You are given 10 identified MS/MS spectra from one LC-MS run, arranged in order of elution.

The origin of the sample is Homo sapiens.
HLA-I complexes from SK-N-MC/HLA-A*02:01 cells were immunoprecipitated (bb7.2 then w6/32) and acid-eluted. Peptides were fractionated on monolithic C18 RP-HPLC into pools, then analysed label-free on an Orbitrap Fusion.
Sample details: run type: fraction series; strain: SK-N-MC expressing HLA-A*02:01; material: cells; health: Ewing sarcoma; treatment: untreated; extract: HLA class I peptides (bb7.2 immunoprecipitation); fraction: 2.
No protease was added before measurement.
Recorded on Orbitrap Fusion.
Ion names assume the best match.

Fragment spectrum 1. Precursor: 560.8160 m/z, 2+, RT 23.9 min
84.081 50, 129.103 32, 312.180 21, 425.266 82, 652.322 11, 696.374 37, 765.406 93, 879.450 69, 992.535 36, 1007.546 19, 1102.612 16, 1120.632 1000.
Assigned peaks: 425.27 = y3; 765.41 = y6; 879.45 = y7; 992.54 = y8; 696.37 = b6; 1120.63 = parent; 84.08 = immonium K-NH3
Peptide candidates:
- KLNPQDHRL (confidence 99%)
Calculated mass: 1119.6149 Da | Bonds covered: 4 of 8 | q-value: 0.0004 | Stretches of unproven order: P4-D6, H7-L9

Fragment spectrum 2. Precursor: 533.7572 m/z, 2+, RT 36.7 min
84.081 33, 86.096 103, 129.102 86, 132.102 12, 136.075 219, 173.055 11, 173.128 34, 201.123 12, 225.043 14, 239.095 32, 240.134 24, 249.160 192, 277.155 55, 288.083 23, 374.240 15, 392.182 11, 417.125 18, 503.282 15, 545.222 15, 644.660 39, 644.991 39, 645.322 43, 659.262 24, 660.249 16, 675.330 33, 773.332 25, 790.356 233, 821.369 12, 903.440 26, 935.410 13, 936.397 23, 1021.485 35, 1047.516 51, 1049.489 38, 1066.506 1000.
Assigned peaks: 132.10 = y1; 374.24 = y3; 503.28 = y4; 675.33 = y6; 790.36 = y7; 903.44 = y8; 277.16 = b2; 392.18 = b3; 821.37 = b7; 935.41 = b8; 773.33 = y7-NH3; 249.16 = a2; 1066.51 = parent; 288.08 = int(DGD); 417.13 = int(DGDE); 84.08 = immonium K-NH3; 86.10 = immonium L/I; 136.08 = immonium Y
Peptide candidates:
- YIDGDEKNL (confidence 99%)
Calculated mass: 1065.4979 Da | Bonds covered: 7 of 8 | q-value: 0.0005 | Stretches of unproven order: G4-D5

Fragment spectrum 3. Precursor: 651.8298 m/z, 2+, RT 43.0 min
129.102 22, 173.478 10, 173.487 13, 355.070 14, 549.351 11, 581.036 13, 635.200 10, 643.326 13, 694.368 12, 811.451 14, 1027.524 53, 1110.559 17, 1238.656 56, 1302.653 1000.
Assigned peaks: 549.35 = y4; 811.45 = y6; 1027.52 = y8; 1110.56 = y9-CH4SO; 643.33 = parent-NH3^2; 1302.65 = parent
Peptide candidates:
- KM[+15.9949]TDFDRFKV (confidence 90%)
Calculated mass: 1301.6438 Da | Bonds covered: 3 of 9 | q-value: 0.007 | Stretches of unproven order: K1-M2, T3-D4, F5-D6, R7-V10

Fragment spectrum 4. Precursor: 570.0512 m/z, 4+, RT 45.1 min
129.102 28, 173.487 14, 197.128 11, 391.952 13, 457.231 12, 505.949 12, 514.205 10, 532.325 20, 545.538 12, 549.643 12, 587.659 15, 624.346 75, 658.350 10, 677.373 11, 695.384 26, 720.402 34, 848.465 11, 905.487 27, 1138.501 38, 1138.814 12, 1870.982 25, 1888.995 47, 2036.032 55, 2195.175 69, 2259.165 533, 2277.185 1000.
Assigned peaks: 532.33 = y4; 720.40 = y6; 848.47 = y7; 905.49 = y8; 1889.00 = y17; 2036.03 = y18; 1870.98 = y17-H2O; 2277.19 = parent
Peptide candidates:
- QLM[+15.9949]ENSRQAVAKGQSTPRLF (confidence 90%)
Calculated mass: 2276.1695 Da | Bonds covered: 6 of 19 | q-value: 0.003 | Stretches of unproven order: Q1-L2, E4-K12, S15-T16, P17-F20

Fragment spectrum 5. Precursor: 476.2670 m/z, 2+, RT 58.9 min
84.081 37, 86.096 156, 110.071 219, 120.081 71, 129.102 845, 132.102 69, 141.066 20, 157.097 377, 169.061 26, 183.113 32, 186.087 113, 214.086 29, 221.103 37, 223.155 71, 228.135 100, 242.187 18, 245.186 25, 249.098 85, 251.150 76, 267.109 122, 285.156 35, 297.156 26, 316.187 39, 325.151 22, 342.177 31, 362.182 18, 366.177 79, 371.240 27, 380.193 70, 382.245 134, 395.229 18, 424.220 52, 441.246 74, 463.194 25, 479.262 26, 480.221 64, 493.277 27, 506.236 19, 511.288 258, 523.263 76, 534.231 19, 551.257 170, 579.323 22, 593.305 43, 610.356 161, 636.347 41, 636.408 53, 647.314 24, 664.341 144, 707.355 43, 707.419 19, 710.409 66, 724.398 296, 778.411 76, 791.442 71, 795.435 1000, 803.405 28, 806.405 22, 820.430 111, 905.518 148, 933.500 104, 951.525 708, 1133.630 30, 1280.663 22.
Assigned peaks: 132.10 = y1; 245.19 = y2; 382.25 = y3; 511.29 = y4; 610.36 = y5; 724.40 = y6; 795.44 = y7; 157.10 = b2; 228.14 = b3; 342.18 = b4; 441.25 = b5; 820.43 = b8; 493.28 = y4-H2O; 778.41 = y7-NH3; 325.15 = b4-NH3; 424.22 = b5-NH3; 803.41 = b8-NH3; 129.10 = a2; 951.53 = parent; 186.09 = int(AN); 223.16 = int(HI-CO); 249.10 = int(EH-H2O); 251.15 = int(HI); 267.11 = int(EH); 285.16 = int(VAN); 362.18 = int(EHI-H2O); 366.18 = int(VEH); 380.19 = int(EHI); 479.26 = int(VEHI); 480.22 = int(NVEH); 86.10 = immonium L/I; 110.07 = immonium H
Peptide candidates:
- GVANVEHIL (confidence 99%)
Calculated mass: 950.5185 Da | Bonds covered: 7 of 8 | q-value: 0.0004 | Stretches of unproven order: G1-V2

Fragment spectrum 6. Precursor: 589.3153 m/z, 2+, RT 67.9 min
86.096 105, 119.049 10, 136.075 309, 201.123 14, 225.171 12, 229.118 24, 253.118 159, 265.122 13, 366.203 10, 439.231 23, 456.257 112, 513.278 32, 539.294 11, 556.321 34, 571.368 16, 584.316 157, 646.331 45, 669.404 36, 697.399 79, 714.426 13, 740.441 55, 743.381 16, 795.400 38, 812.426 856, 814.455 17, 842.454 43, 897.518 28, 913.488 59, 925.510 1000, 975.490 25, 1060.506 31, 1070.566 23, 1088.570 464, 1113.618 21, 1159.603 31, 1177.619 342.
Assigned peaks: 253.12 = y2; 366.20 = y3; 456.26 = b4; 513.28 = b5; 584.32 = b6; 697.40 = b7; 812.43 = b8; 925.51 = b9; 1088.57 = b10; 439.23 = b4-NH3; 795.40 = b8-NH3; 1070.57 = b10-H2O; 556.32 = a6; 669.40 = a7; 897.52 = a9; 1177.62 = parent; 201.12 = int(ID-CO); 229.12 = int(ID); 86.10 = immonium L/I; 136.08 = immonium Y
Peptide candidates:
- RLADGAIDLYA (confidence 99%)
Calculated mass: 1176.6139 Da | Bonds covered: 7 of 10 | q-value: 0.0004 | Stretches of unproven order: R1-D4
Another precursor seems to contribute: RLFNDPVAM[+15.9949]V/2 at m/z 589.31, with 265.12 = y2; 646.33 = b5; 743.38 = b6; 842.45 = b7; 913.49 = b8

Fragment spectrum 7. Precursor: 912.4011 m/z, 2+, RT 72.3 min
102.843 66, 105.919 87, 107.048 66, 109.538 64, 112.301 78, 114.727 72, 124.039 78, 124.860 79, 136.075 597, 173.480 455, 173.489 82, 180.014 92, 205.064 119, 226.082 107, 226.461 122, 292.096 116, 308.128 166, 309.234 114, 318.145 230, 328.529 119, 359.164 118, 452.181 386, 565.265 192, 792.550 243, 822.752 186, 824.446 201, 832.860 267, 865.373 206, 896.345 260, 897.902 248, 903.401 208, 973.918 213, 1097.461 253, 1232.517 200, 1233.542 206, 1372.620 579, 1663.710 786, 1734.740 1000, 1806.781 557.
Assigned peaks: 308.13 = y3; 452.18 = y5; 565.27 = y6; 1232.52 = y11; 1372.62 = b12; 1663.71 = b15; 1734.74 = b16; 318.15 = b3-H2O; 903.40 = parent-H2O^2; 205.06 = int(GM[+15.9949]); 292.10 = int(SGM[+15.9949]); 136.08 = immonium Y
Peptide candidates:
- ATYAGQFNQDYLSGM[+15.9949]AA (confidence 90%)
Calculated mass: 1822.7832 Da | Bonds covered: 6 of 16 | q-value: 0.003 | Stretches of unproven order: A1-Q6, F7-Y11, S13-G14

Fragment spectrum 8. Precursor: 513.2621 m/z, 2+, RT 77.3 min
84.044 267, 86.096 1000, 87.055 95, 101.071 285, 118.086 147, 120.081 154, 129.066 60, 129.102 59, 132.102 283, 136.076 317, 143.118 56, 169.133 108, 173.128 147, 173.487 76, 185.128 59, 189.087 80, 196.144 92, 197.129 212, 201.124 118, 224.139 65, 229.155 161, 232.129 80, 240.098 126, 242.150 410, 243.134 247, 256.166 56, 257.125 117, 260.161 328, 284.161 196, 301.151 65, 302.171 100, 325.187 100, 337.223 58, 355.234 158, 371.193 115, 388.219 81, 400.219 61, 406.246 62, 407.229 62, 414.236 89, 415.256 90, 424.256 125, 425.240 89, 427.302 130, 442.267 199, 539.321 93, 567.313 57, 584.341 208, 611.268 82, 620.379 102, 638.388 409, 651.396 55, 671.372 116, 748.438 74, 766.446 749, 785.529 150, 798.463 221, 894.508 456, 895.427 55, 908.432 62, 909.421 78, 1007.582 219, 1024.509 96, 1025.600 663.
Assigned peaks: 118.09 = y1; 232.13 = y2; 611.27 = y5; 189.09 = b2; 302.17 = b3; 415.26 = b4; 908.43 = b8; 284.16 = b3-H2O; 84.04 = immonium E-H2O; 86.10 = immonium L/I; 87.06 = immonium N; 136.08 = immonium Y
Peptide candidates:
- STLLSEYNV (confidence 99%)
Calculated mass: 1024.5077 Da | Bonds covered: 5 of 8 | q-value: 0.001 | Stretches of unproven order: S1-T2, S5-Y7
Another precursor seems to contribute: QLISPVQQL/2 at m/z 513.30, with 132.10 = y1; 242.15 = b2; 260.16 = y2; 355.23 = b3; 388.22 = y3; 442.27 = b4; 539.32 = b5; 584.34 = y5; 638.39 = b6; 671.37 = y6; 766.45 = b7; 894.51 = b8

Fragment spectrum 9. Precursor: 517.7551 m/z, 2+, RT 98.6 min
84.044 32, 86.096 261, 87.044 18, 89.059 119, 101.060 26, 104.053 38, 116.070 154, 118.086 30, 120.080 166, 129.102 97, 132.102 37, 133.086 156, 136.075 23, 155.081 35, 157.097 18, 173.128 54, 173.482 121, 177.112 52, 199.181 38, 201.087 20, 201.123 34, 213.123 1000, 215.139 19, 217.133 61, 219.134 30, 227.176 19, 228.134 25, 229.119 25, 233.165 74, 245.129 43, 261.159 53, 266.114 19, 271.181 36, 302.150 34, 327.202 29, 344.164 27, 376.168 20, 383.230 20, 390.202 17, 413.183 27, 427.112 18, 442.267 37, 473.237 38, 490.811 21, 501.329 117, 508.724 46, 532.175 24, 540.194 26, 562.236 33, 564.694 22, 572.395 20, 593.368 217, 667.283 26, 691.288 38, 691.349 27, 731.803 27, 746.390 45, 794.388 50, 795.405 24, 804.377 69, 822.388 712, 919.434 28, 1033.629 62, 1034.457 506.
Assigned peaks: 116.07 = y1; 213.12 = y2; 344.16 = y3; 261.16 = b2; 390.20 = b3; 691.35 = b6; 822.39 = b7; 919.43 = b8; 804.38 = b7-H2O; 233.17 = a2; 794.39 = a7; 155.08 = int(GP); 217.13 = int(PF-CO); 245.13 = int(PF); 302.15 = int(GPF); 376.17 = int(PFM); 84.04 = immonium E-H2O; 86.10 = immonium L/I; 104.05 = immonium M; 120.08 = immonium F
Peptide candidates:
- FLEGPFMPP (confidence 95%)
Calculated mass: 1033.4943 Da | Bonds covered: 5 of 8 | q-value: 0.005 | Stretches of unproven order: F1-L2, G4-F6

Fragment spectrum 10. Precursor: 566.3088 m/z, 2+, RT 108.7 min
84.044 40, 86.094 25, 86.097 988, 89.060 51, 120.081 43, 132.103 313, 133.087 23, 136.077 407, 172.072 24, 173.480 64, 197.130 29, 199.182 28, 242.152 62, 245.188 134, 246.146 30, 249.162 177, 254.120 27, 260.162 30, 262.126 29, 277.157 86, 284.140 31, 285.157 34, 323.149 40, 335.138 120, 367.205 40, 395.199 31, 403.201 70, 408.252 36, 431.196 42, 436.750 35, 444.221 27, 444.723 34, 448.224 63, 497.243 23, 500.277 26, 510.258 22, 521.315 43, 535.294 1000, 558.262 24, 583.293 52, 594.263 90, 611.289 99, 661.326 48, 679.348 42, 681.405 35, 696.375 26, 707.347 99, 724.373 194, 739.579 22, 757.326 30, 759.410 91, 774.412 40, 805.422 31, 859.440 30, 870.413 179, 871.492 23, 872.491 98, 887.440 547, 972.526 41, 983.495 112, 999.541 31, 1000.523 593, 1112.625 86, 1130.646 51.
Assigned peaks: 132.10 = y1; 245.19 = y2; 408.25 = y3; 277.16 = b2; 448.22 = b4; 611.29 = b5; 724.37 = b6; 887.44 = b7; 1000.52 = b8; 431.20 = b4-NH3; 594.26 = b5-NH3; 707.35 = b6-NH3; 870.41 = b7-NH3; 983.50 = b8-NH3; 249.16 = a2; 583.29 = a5; 696.38 = a6; 859.44 = a7; 972.53 = a8; 172.07 = int(NG); 285.16 = int(LNG); 335.14 = int(NGY); 497.24 = int(GYIY); 86.10 = immonium L/I; 136.08 = immonium Y
Peptide candidates:
- YLNGYIYIL (confidence 99%)
Calculated mass: 1130.6012 Da | Bonds covered: 6 of 8 | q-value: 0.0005 | Stretches of unproven order: Y1-L2, N3-G4